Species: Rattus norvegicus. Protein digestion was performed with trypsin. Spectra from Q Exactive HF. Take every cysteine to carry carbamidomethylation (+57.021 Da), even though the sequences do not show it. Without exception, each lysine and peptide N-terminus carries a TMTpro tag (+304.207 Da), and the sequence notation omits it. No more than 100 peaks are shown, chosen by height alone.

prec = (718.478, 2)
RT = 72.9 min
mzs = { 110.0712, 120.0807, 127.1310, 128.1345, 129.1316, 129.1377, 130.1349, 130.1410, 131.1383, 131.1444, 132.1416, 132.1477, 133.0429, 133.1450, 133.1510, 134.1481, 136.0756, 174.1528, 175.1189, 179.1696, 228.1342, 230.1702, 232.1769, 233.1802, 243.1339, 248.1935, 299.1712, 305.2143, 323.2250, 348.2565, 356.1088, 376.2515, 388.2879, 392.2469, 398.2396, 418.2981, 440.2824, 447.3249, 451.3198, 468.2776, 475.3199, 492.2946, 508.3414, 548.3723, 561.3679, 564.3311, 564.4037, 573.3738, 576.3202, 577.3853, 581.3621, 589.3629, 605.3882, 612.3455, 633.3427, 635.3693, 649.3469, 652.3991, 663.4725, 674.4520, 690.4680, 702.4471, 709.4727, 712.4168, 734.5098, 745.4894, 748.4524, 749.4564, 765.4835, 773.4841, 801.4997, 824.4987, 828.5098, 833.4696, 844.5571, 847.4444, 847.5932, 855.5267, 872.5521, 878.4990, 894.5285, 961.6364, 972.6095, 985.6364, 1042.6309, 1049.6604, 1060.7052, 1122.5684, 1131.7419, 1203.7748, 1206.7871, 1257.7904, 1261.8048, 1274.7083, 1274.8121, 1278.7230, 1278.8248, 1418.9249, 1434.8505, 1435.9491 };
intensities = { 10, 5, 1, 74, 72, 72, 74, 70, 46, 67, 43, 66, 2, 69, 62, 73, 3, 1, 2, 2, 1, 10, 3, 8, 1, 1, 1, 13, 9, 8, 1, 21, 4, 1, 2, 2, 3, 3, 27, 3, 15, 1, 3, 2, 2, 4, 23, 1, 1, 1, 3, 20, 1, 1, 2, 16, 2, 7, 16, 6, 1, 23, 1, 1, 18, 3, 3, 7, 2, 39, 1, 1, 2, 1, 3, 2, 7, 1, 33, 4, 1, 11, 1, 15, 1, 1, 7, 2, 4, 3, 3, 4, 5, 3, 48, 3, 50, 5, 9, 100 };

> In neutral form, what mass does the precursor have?
Subtract 1.00728 from the m/z and multiply the result by 2: 1434.941 Da.

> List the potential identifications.
AVNLAVLK
Conf.: confident

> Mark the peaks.
451.3198 y1 +K; 564.4037 y2 +L; 663.4725 y3 +V; 734.5098 y4 +A; 847.5932 y5 +L; 961.6364 y6 +N; 1060.7052 y7 +V; 376.2515 b1 +A; 475.3199 b2 +V; 589.3629 b3 +N; 702.4471 b4 +L; 773.4841 b5 +A; 872.5521 b6 +V; 985.6364 b7 +L; 855.5267 b6-NH3; 348.2565 a1; 447.3249 a2; 561.3679 a3; 674.4520 a4; 745.4894 a5; 844.5571 a6; 709.4727 precursor-H2O(2+); 1435.9491 precursor; 228.1342 internal NL; 299.1712 internal NLA; 398.2396 internal VNLA; 305.2143 cleaved tag; 127.1310 reporter; 128.1345 reporter; 129.1316 reporter; 129.1377 reporter; 130.1349 reporter; 130.1410 reporter; 131.1383 reporter; 131.1444 reporter; 132.1416 reporter; 132.1477 reporter; 133.1450 reporter; 133.1510 reporter; 134.1481 reporter